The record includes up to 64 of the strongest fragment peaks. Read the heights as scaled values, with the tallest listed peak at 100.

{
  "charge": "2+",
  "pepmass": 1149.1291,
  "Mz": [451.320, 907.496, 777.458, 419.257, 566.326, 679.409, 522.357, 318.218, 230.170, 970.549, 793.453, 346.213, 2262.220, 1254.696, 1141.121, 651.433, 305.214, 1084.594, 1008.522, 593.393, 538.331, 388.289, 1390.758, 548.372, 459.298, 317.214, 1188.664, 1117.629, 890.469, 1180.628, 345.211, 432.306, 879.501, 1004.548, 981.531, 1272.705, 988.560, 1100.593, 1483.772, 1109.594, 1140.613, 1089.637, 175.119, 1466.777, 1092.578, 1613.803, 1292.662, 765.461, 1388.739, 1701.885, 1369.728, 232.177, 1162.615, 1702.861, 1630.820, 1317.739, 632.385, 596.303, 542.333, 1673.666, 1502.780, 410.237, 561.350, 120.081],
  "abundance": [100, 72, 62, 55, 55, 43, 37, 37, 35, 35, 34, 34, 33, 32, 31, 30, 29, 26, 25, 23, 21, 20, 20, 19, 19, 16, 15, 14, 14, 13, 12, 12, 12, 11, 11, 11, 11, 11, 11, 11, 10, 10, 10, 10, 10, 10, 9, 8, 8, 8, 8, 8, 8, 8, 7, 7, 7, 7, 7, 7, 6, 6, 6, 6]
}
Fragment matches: y1 +K[TMTpro] 451.320 | y2 +A 522.357 | y3 +A 593.393 | y6 +ADW[Oxidation] 981.531 | y7 +Q 1109.594 | y8 +A 1180.628 | y10 +PL 1390.758 | b1 +[TMTpro]-N 419.257 | b2 +F 566.326 | b3 +I 679.409 | b4 +N 793.453 | b5 +N 907.496 | b6 +P 1004.548 | b7 +L 1117.629 | b8 +A 1188.664 | b11 +QAD 1502.780 | y4-H2O 777.458 | y8-H2O 1162.615 | b5-NH3 890.469 | a2 538.331 | a4 765.461 | a5 879.501 | a7 1089.637 | precursor-NH3++ 1140.613 | int. PLAQ 410.237 | int. PLAQAD 596.303 | F immonium 120.081 | whole tag 305.214
Shortlist: {"[TMTpro]-NFINNPLAQADW[Oxidation]AAK[TMTpro]": 0.90}
PTMs: a TMTpro tag on the N-terminus, oxidation on W12 and a TMTpro tag on K15
Theoretical neutral mass: 2296.2461 Da
Error: -1.1 ppm
Protein: Myosin-9 (Myh9, Q8VDD5)
Taxon: Mus musculus
Measured neutral mass: 2296.244 Da
Stretches of unproven order: A10-D11

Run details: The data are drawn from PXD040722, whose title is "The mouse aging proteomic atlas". The sample comes from Mus musculus. Proteomic atlas of aging across eight mouse tissues (aorta, brain, heart, kidney, liver, lung, gastrocnemius muscle, abdominal skin) from male mice aged 6, 15, 24 and 30 months, with 4 biological replicates per age. Whole-tissue lysates and, for five tissues, a low-soluble protein-enriched fraction were analysed with TMT16plex labelling, so each multiplexed run combines all ages. Sample details: strain: C57BL/6J; genotype: wild type; mixed in run: ages 6, 15, 24 and 30 months. For digestion, trypsin was used. Spectra were acquired on Orbitrap Fusion Lumos.